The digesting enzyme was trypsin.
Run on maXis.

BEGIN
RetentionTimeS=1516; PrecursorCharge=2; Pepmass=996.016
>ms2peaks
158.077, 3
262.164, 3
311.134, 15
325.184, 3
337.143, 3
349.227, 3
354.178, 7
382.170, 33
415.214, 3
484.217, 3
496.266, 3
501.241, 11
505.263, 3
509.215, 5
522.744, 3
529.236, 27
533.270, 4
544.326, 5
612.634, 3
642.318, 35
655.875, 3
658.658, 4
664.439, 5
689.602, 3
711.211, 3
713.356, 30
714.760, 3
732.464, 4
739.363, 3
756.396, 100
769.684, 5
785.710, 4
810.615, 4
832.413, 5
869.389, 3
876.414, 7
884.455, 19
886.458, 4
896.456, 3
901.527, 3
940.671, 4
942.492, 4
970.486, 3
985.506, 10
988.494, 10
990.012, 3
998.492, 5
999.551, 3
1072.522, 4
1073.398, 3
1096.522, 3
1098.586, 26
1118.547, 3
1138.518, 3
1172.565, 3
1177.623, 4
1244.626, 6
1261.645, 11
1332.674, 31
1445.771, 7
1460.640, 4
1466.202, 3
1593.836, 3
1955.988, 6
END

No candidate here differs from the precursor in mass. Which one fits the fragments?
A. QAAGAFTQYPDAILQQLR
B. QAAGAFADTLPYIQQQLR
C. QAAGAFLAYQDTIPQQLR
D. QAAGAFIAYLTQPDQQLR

D; QAAGAFIAYLTQPDQQLR. A count of matched b and y ions gives 3 for A, 3 for B, 6 for C and 9 for D.

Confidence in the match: almost certain, 99%
Assignments: 311.13 b4-NH3, 382.17 b5-NH3, 529.24 b6-NH3, 544.33 y4, 642.32 b7-NH3, 713.36 b8-NH3, 739.36 y6-NH3, 756.40 y6, 876.41 b9-NH3, 884.46 y7, 896.46 y16^2+, 985.51 y8, 1098.59 y9, 1244.63 y10-NH3, 1261.65 y10, 1332.67 b13, 1445.77 y12